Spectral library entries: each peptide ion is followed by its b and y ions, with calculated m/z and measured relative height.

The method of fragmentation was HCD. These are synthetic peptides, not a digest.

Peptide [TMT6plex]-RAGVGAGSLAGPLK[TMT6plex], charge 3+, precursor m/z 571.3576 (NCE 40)
193.64=2 <b1++>
257.67=2 <b3++>
293.71=35 <y3++>
307.20=1 <b4++>
322.22=5 <y4++>
335.71=5 <b5++>
357.74=3 <y5++>
371.23=6 <b6++>
376.28=100 <y1>
386.27=5 <b1>
399.74=22 <b7++>
443.26=85 <b8++>
457.31=1 <b2>
486.31=25 <y8++>
489.36=57 <y2>
499.80=40 <b9++>
514.33=2 <b3>
521.83=3 <y9++>
535.32=20 <b10++>
550.34=1 <y10++>
563.83=13 <b11++>
586.41=45 <y3>
612.36=2 <b12++>
613.40=2 <b4>
643.43=70 <y4>
670.42=4 <b5>
714.47=39 <y5>
741.46=4 <b6>
798.48=10 <b7>
827.56=3 <y6>
885.51=32 <b8>
971.61=11 <y8>
998.59=8 <b9>
1042.65=7 <y9>
1069.63=5 <b10>
1099.67=4 <y10>
1126.65=8 <b11>

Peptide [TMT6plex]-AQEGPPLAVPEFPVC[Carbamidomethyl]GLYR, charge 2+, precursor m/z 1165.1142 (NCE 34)
175.12=11 <y1>
301.21=22 <b1>
429.27=34 <b2>
508.29=4 <y4>
558.31=58 <b3>
615.33=49 <b4>
668.32=7 <y5>
712.38=14 <b5>
857.95=12 <y15++>
864.44=28 <y7>
922.52=24 <b7>
993.56=48 <b8>
1011.51=27 <y8>
1092.63=73 <b9>
1237.60=100 <y10>
1318.72=12 <b11>
1336.67=21 <y11>
1407.71=12 <y12>
1465.79=9 <b12>
1617.85=7 <y14>
1714.90=11 <y15>
1771.92=9 <y16>

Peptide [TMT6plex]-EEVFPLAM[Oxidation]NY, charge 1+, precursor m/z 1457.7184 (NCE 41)
296.12=1 <y2>
359.21=25 <b1>
488.26=100 <b2>
587.32=36 <b3>
734.39=19 <b4>
831.45=4 <b5>
944.53=2 <b6>

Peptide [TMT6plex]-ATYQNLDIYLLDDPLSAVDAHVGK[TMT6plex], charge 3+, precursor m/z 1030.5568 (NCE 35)
301.21=14 <b1>
335.22=8 <y4++>
370.73=4 <y5++>
376.28=35 <y1>
402.26=13 <b2>
433.30=90 <y2>
477.78=5 <y7++>
532.37=56 <y3>
556.82=5 <y9++>
565.32=23 <b3>
661.89=15 <y11++>
669.42=42 <y4>
693.38=27 <b4>
740.46=34 <y5>
807.42=32 <b5>
855.49=36 <y6>
920.50=17 <b6>
954.56=20 <y7>
1025.59=16 <y8>
1035.53=100 <b7>
1112.63=19 <y9>
1148.61=51 <b8>
1311.68=30 <b9>
1322.76=24 <y11>
1424.76=11 <b10>
1437.79=5 <y12>
1552.82=7 <y13>
1767.90=5 <b13>

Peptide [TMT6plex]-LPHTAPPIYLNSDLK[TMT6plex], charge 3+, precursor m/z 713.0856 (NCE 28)
289.19=1 <b3++>
339.71=4 <b4++>
343.25=5 <b1>
375.23=12 <b5++>
376.28=11 <y1>
403.23=1 <y5++>
423.76=14 <b6++>
459.78=1 <y6++>
472.28=4 <b7++>
489.36=14 <y2>
528.82=21 <b8++>
541.31=1 <y7++>
577.37=3 <b3>
604.39=10 <y3>
610.36=29 <b9++>
646.38=2 <y9++>
666.90=16 <b10++>
678.41=8 <b4>
691.42=19 <y4>
694.90=100 <y10++>
723.92=10 <b11++>
730.42=2 <y11++>
749.45=63 <b5>
767.43=4 <b12++>
805.46=26 <y5>
824.95=6 <b13++>
881.49=1 <b14++>
918.55=10 <y6>
1056.64=3 <b8>
1081.61=8 <y7>
1194.69=1 <y8>
1219.70=2 <b9>
1291.75=5 <y9>
1388.80=3 <y10>